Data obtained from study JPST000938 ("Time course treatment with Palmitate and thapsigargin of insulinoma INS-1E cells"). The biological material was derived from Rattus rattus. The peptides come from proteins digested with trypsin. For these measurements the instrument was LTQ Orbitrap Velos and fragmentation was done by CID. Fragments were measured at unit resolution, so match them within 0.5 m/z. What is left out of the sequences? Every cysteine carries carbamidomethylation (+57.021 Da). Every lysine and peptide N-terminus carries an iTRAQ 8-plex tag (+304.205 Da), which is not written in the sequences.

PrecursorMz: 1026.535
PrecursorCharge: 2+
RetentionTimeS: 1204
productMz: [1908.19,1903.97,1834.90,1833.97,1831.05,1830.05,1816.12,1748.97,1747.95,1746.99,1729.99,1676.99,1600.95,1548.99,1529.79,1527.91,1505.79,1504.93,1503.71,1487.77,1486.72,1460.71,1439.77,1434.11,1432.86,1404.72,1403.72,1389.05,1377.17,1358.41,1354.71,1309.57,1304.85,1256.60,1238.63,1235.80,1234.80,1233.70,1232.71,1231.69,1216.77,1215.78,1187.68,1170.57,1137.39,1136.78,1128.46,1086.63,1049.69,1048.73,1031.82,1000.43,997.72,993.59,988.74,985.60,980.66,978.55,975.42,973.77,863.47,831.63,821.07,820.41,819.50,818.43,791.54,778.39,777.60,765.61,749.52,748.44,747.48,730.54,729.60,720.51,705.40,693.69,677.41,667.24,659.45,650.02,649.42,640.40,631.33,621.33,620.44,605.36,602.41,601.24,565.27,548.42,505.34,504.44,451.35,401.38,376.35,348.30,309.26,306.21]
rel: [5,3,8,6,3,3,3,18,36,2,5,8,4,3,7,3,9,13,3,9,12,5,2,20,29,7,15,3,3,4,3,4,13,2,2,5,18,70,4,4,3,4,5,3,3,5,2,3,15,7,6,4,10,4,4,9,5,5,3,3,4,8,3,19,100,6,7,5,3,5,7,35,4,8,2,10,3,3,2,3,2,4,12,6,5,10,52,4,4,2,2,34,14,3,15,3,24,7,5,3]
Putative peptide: AEDGAAPSPSSETPK
Confidence in the match: 99%
PTMs: only the fixed ones; Formula: C73[13C]14H142N22[15N]2O32; Theoretical neutral mass: 2051.0632 Da; Explained intensity: 67%; Cleavages seen: 13 of 14; Order taken from the database: P9-S10
Fragment annotation: b6 819.50; y9 1233.70; b3 620.44; b5 748.44; y2 548.42; y12 1432.86; b1 376.35; b6+i 820.41; y9+i 1234.80; y1 451.35; y7 1049.69; b12 1403.72; b2 505.34; y10 1304.85; b13 1504.93; y3 or a4 649.42; b13-H2O 1486.72; a5 720.51; b3+i 621.33; b13-H2O+i 1487.77; b8-H2O 985.60; b13+i 1505.79; y14 1676.99; b5-H2O 730.54; a1 348.30; b12+i 1404.72; b5+i 749.52; a6 791.54; y13-H2O 1529.79; y4 778.39; y8 1136.78; b10 1187.68; y9-H2O 1215.78; b3-H2O 602.41; b11-H2O 1256.60; b4 677.41; b4-H2O 659.45